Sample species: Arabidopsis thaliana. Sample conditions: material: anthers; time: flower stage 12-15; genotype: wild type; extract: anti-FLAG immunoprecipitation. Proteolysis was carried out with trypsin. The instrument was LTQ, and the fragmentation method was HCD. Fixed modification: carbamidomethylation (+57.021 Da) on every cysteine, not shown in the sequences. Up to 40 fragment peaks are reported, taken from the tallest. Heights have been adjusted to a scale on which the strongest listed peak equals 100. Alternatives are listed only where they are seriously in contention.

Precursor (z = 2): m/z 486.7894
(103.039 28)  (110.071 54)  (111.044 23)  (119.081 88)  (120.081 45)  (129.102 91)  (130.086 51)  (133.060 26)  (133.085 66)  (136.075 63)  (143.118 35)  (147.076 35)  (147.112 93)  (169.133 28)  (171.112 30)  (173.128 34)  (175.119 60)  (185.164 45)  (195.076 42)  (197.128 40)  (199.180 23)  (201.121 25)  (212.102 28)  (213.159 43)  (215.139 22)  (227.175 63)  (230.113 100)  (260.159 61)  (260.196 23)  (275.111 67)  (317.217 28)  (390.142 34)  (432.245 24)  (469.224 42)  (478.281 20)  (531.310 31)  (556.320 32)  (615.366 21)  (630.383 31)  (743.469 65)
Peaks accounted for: 147.112: y1 | 317.217: y3 | 432.245: y4 | 531.310: y5 | 630.383: y6 | 743.469: y7 | 230.113: b2 | 129.102: y1-H2O | 130.086: y1-NH3 | 212.102: b2-H2O | 478.281: prec-NH3²⁺
Interpretation: TQLVVDAVK [near certain, 99%]
Modified residues: none; Elemental formula: C43H77N11O14; Precursor mass error: -0.9 ppm; Matched intensity: 32%; Bonds covered: 6 of 8; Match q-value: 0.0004; Observed mass: 971.564 Da